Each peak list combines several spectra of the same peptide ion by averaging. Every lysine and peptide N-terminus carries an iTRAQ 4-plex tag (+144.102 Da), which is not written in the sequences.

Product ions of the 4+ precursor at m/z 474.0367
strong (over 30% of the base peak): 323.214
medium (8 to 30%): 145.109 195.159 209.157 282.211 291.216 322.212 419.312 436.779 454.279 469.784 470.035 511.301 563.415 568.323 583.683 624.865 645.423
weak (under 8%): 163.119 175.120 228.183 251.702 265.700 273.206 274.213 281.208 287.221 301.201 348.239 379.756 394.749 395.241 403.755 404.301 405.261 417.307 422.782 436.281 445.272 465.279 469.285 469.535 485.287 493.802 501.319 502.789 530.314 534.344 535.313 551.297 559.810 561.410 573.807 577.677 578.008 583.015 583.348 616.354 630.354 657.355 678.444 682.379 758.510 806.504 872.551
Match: KLDINNTQDKK, almost certain, 99%
Calculated monoisotopic mass: 1892.1178 Da | Intensity explained: 73% | Bonds covered: 10 of 10 | Order not shown by the fragments: none
Interpreted peaks: {"tag ion": 145.109, "b1++": 209.157, "b2++": 265.700, "y1-H2O": 273.206, "y2++": 282.211, "y1": 291.216, "b3++": 323.214, "b4++": 379.756, "y4-H2O++": 394.749, "y4-NH3++": 395.241, "y4++": 403.755, "b1": 417.307, "b5++": 436.779, "y5-H2O++": 445.272, "y5++": 454.279, "p-H2O++++": 469.535, "p-NH3++++": 469.784, "p-NH3++++ M+1": 470.035, "b6-NH3++": 485.287, "b6++": 493.802, "y6-NH3++": 502.789, "y6++": 511.301, "y7-NH3++": 559.810, "y2": 563.415, "y7++": 568.323, "y8-NH3++": 616.354, "y8++": 624.865, "b3": 645.423, "b9-NH3++": 657.355, "y3": 678.444, "y9++": 682.379, "b4": 758.510, "y4": 806.504, "b5": 872.551}

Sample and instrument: Organism: Plasmodium falciparum. Ions fragmented via HCD.